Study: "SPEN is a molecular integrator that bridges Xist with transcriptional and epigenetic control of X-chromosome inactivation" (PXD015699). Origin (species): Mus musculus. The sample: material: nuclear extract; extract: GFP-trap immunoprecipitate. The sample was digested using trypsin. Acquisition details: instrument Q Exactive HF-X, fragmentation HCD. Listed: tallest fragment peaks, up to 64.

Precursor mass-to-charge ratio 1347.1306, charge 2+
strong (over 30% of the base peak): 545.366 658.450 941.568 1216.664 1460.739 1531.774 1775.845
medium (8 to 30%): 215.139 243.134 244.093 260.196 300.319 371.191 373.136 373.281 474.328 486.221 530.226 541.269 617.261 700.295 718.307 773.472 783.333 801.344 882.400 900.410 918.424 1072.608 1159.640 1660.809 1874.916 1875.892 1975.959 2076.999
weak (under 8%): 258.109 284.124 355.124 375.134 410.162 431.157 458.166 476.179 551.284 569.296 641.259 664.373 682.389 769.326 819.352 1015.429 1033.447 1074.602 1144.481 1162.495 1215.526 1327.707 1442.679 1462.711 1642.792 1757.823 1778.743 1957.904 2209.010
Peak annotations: {"y2 +LK": 260.196, "y3 +L": 373.281, "y4 +T": 474.328, "y5 +A": 545.366, "y6 +I": 658.450, "y7 +D": 773.472, "y9 +PA": 941.568, "y10 +M": 1072.608, "y11 +S": 1159.640, "y12 +G": 1216.664, "y14 +DE": 1460.739, "y15 +A": 1531.774, "y16 +E": 1660.809, "y17 +D": 1775.845, "y18 +V": 1874.916, "y19 +T": 1975.959, "y20 +T": 2076.999, "b2 +LE": 243.134, "b3 +Q": 371.191, "b4 +D": 486.221, "b5 +M": 617.261, "b6 +T": 718.307, "b7 +T": 819.352, "b8 +V": 918.424, "b9 +D": 1033.447, "b10 +E": 1162.495, "y13-H2O": 1327.707, "y16-H2O": 1642.792, "y17-H2O": 1757.823, "b6-H2O": 700.295, "b7-H2O": 801.344, "b8-H2O": 900.410, "b9-H2O": 1015.429, "b10-H2O": 1144.481, "b11-H2O": 1215.526, "a2": 215.139, "internal QD": 244.093, "internal EQ": 258.109, "internal PAD": 284.124, "internal EQD-H2O": 355.124, "internal EQD": 373.136, "internal QDM": 375.134, "internal QDMT": 476.179, "internal PADIAT": 569.296}
Assignment: LEQDMTTVDEADEGSMPADIATLLK
Certainty: very strong, 99%
Elemental formula: C112H185N27O45S2
Monoisotopic mass: 2692.2459 Da
Error: +0.3 ppm
Intensity explained: 84%
Bonds covered: 20 of 24
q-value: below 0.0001
Observed mass: 2692.247 Da
Residues the ladder does not order: L1-E2, D12-E13, P17-A18, L24-K25